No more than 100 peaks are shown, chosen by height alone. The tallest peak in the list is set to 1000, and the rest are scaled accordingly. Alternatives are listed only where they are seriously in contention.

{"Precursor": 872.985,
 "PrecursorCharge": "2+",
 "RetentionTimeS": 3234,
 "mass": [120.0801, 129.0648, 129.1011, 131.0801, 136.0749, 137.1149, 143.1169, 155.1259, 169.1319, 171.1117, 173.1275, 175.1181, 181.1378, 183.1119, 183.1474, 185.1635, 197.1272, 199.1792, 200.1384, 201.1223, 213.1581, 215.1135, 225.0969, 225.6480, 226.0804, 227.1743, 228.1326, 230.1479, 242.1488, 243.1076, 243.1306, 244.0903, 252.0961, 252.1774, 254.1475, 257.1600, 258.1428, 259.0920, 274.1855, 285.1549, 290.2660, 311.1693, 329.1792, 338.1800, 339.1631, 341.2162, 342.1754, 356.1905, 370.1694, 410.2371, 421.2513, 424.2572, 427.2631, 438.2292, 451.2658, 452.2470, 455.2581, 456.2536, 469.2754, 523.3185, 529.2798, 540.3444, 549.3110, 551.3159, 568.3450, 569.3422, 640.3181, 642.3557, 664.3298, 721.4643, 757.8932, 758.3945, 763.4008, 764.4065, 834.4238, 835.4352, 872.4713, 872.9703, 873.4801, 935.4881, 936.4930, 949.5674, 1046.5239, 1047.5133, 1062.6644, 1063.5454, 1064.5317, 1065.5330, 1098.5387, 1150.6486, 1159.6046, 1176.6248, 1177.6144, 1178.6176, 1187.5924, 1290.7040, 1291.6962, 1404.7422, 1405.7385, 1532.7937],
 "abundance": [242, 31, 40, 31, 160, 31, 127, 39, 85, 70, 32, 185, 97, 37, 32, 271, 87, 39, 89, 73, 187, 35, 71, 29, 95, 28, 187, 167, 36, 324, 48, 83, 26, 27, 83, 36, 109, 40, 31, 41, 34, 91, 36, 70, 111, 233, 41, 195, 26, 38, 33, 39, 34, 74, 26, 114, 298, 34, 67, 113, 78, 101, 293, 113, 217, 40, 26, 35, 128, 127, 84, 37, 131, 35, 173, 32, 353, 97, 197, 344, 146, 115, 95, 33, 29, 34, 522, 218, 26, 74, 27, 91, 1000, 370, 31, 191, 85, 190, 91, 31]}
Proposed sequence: LVQNIIQ[Deamidated]TAVDQFVR
Match confidence: almost certain, 99%
Monoisotopic mass: 1743.9519 Da | Explained intensity: 66% | Precursor neutral mass: 1743.955 Da | Order not fixed by the main ion series: L1-V2, T8-A9
Peak assignments:
175.1181  y1
274.1855  y2
421.2513  y3
549.3110  y4
664.3298  y5
763.4008  y6
935.4881  y8
1064.5317  y9
1177.6144  y10
1290.7040  y11
1404.7422  y12
1532.7937  y13
213.1581  b2
341.2162  b3
455.2581  b4
568.3450  b5
257.1600  y2-17
1046.5239  y9-18
1047.5133  y9-17
1159.6046  y10-18
757.8932  y13-18^2+
438.2292  b4-17
551.3159  b5-17
185.1635  a2
427.2631  a4
540.3444  a5
143.1169  internal-AV-28
171.1117  internal-AV
199.1792  internal-II-28
200.1384  internal-VQ-28
215.1135  internal-QN-28
227.1743  internal-II
228.1326  internal-VQ
243.1076  internal-QN
243.1306  internal-IQ[Deamidated]
244.0903  internal-DQ
342.1754  internal-VQN
356.1905  internal-QNI
469.2754  internal-QNII
120.0801  F immonium
758.3945  y13-18^2+ 13C
764.4065  y6 13C
936.4930  y8 13C
1065.5330  y9 13C
1178.6176  y10 13C
1291.6962  y11 13C
1405.7385  y12 13C

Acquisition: Biological source: Homo sapiens. Experimental condition: material: primary proximal tubular epithelial cells; method: SILAC spike-in (heavy reference), Q Exactive. Fragmentation type: HCD.